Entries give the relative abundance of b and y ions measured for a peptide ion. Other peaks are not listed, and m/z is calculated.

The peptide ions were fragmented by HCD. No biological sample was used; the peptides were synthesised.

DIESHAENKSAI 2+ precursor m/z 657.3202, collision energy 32
132.102	39	y1
203.139	45	y2
229.118	98	b2
290.171	16	y3
358.161	41	b3
418.266	20	y4
435.227	41	y8^2
445.193	9	b4
448.691	1	b8^2
478.743	57	y9^2
512.738	21	b9^2
532.309	20	y5
543.265	49	y10^2
556.254	87	b10^2
582.252	35	b5
591.773	100	b11^2
599.807	20	y11^2
653.289	40	b6
661.352	20	y6
732.389	38	y7
782.332	38	b7
869.448	23	y8
896.374	35	b8
956.480	21	y9
1024.469	22	b9
1085.522	14	y10
1111.501	4	b10
1182.539	3	b11

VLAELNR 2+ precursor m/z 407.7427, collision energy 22
175.119	1	y1
213.160	25	b2
284.197	3	b3
289.162	2	y2
301.666	1	y5^2
358.208	5	y6^2
402.246	7	y3
413.239	1	b4
531.289	12	y4
602.326	100	y5
715.410	15	y6

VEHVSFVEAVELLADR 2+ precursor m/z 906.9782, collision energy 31
175.119	15	y1
229.118	1	b2
290.146	2	y2
361.183	5	y3
366.177	100	b3
465.246	36	b4
474.267	4	y4
552.278	15	b5
587.351	8	y5
613.806	1	b11^2
699.346	13	b6
716.394	9	y6
792.923	44	y14^2
798.414	10	b7
815.462	8	y7
857.444	4	y15^2
886.499	17	y8
927.457	5	b8
998.494	6	b9
1015.542	29	y9
1097.563	3	b10
1114.610	28	y10
1226.605	3	b11
1261.679	23	y11
1339.689	1	b12
1348.711	89	y12
1447.779	27	y13
1452.773	1	b13
1584.838	1	y14

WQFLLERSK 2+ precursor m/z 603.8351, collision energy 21
147.113	3	y1
234.145	3	y2
315.145	63	b2
390.246	16	y3
462.214	15	b3
510.795	12	y8^2
519.289	13	y4
575.298	9	b4
632.373	19	y5
745.457	20	y6
892.525	100	y7
973.525	3	b7
1020.584	3	y8

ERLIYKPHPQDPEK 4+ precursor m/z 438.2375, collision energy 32
147.113	21	y1
187.108	2	y3^2
276.155	5	y2
286.151	7	b2
346.535	2	b8^3
357.177	42	y6^2
373.208	48	y3
399.235	15	b3
413.544	1	y10^3
421.572	6	b10^3
425.706	2	y7^2
450.769	2	b7^2
459.914	44	b11^3
474.233	9	y8^2
488.235	8	y4
512.319	15	b4
519.298	100	b8^2
538.280	3	y9^2
616.294	5	y5
619.812	4	y10^2
631.854	3	b10^2
675.382	14	b5
689.367	27	b11^2
713.346	15	y6
737.894	3	b12^2
803.477	3	b6
947.458	4	y8

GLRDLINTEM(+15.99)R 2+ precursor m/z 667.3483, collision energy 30
171.113	5	b2
175.119	51	y1
322.154	60	y2
327.214	17	b3
442.241	28	b4
555.325	6	b5
582.296	5	y9^2
666.288	17	y5
668.409	26	b6
779.372	17	y6
782.452	14	b7
883.500	9	b8
892.456	24	y7
1007.483	17	y8
1012.542	100	b9
1159.578	6	b10

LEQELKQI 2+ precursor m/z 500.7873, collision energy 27
132.102	17	y1
243.134	100	b2
260.160	19	y2
371.193	16	b3
379.724	21	y6^2
388.255	31	y3
435.240	9	b7^2
444.245	4	y7^2
500.235	19	b4
613.319	16	b5
630.382	22	y5
741.414	59	b6
758.441	51	y6
869.473	26	b7
887.483	21	y7

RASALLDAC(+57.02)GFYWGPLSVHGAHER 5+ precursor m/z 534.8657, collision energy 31
175.119	10	y1
304.162	3	y2
306.695	3	b6^2
315.178	3	b3
353.673	9	y6^2
364.208	6	b7^2
368.197	15	y10^3
386.215	41	b4
387.204	9	y11^3
399.727	7	b8^2
441.220	5	y3
446.723	13	y8^2
499.299	100	b5
503.265	14	y9^2
508.253	5	b10^2
551.791	57	y10^2
569.279	26	y5
580.302	93	y11^2
612.383	18	b6
673.342	46	y12^2
706.338	26	y6
727.410	30	b7
754.873	22	y13^2
798.447	12	b8
805.406	9	y7
828.408	7	y14^2
856.918	11	y15^2
892.438	14	y8
1015.499	15	b10
1102.575	5	y10
1159.597	7	y11
1162.567	8	b11

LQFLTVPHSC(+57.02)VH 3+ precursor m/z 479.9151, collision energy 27
156.077	13	y1
242.150	41	b2
255.145	1	y2
320.137	6	y5^2
368.663	48	y6^2
389.218	5	b3
415.176	2	y3
418.198	8	y7^2
468.721	11	y8^2
502.208	11	y4
525.263	15	y9^2
598.798	30	y10^2
639.267	7	y5
662.827	1	y11^2
736.320	100	y6
835.388	7	y7
936.436	20	y8
1049.520	2	y9

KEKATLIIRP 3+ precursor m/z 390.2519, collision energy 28
116.071	4	y1
193.132	1	y3^2
249.674	8	y4^2
258.145	2	b2
272.172	11	y2
279.666	2	b5^2
306.216	2	y5^2
336.208	5	b6^2
356.739	1	y6^2
385.256	100	y3
392.750	1	b7^2
456.305	2	y8^2
457.277	3	b4
498.340	82	y4
520.827	3	y9^2
527.343	1	b9^2
558.325	5	b5
611.424	17	y5
671.409	11	b6
712.472	3	y6
783.509	4	y7
784.493	2	b7

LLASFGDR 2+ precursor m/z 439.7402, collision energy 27
175.119	6	y1
227.175	25	b2
247.622	1	y4^2
290.146	1	y2
291.138	1	y5^2
298.213	3	b3
326.656	1	y6^2
347.167	4	y3
383.198	1	y7^2
385.245	1	b4
494.236	8	y4
581.268	23	y5
652.305	100	y6
765.389	13	y7

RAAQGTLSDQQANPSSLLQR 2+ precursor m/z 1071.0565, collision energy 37
175.119	47	y1
578.789	14	b11^2
800.462	31	y7
900.453	100	b9
914.505	15	y8
1028.512	11	b10
1156.571	15	b11
1241.660	79	y11
1341.651	40	b13
1356.687	11	y12